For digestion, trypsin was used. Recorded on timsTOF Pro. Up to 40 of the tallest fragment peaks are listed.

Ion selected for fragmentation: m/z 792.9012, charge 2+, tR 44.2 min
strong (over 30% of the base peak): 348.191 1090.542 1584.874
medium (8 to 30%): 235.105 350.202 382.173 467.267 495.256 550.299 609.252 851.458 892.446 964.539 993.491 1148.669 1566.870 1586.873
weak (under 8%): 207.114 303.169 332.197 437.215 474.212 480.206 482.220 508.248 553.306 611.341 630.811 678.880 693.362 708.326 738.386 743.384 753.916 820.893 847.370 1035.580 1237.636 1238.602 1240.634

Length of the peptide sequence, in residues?
14 amino acid residues.

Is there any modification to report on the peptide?
No, there is none to report.

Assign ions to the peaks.
y4 480.206, y5 609.252, y6 708.326, y8 892.446, y9 993.491, y10 1090.542, y11 1237.636, b2 235.105, b3 348.191, b4 495.256, b6 693.362, a2 207.114, a4 467.267, int(AIF) 332.197, int(PTLAVE) 611.341

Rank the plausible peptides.
YAIFPTLAVEMSDK, probability 0.99

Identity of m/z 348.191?
You are looking at b3 at m/z 348.191, which corresponds to the first 3 residues (YAI), charge 1+.

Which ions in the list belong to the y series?
y4, y5, y6, y8, y9, y10 and y11.